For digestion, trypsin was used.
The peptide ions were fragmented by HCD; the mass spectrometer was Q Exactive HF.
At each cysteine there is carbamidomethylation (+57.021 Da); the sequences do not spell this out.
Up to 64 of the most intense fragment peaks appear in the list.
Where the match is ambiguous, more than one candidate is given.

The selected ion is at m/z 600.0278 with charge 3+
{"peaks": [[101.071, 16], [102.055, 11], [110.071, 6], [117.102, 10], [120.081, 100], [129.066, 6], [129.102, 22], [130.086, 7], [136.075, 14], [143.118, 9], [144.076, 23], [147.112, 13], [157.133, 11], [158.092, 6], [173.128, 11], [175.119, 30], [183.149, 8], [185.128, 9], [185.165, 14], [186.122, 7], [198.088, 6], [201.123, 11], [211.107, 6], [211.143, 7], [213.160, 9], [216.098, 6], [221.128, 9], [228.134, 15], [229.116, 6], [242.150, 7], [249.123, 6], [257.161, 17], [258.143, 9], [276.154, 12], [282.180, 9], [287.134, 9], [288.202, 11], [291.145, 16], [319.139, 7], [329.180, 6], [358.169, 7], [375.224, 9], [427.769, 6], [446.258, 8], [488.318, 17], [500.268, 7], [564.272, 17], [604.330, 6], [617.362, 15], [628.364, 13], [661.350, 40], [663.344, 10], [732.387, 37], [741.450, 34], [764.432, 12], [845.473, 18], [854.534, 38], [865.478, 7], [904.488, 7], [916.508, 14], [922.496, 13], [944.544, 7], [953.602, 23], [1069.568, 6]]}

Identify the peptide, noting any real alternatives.
KISLADLIVLAGSAAVEK
Confidence: firm
Could also be: none close

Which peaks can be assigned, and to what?
immonium E at 102.055, y1-H2O at 129.102, y1-NH3 at 130.086, y1 at 147.112, int AGS-H2O at 198.088, int AGS at 216.098, int LAG at 242.150, y2-H2O at 258.143, y2 at 276.154, int AGSA at 287.134, int LAGS at 329.180, y3 at 375.224, b8++ at 427.769, y4 at 446.258, y5-NH3 at 500.268, y6 at 604.330, b6 at 628.364, y7 at 661.350, y8 at 732.387, b7 at 741.450, y9 at 845.473, b8 at 854.534, y10 at 944.544, b9 at 953.602

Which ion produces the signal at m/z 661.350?
That's y7 at m/z 661.350, in other words the last 7 residues (GSAAVEK), charge 1+.

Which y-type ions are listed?
y1, y2, y3, y4, y6, y7, y8, y9 and y10.

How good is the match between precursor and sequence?
The theoretical value, m/z 600.0277, yields a relative error of +0.2 ppm.

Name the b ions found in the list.
b6, b7, b8 and b9.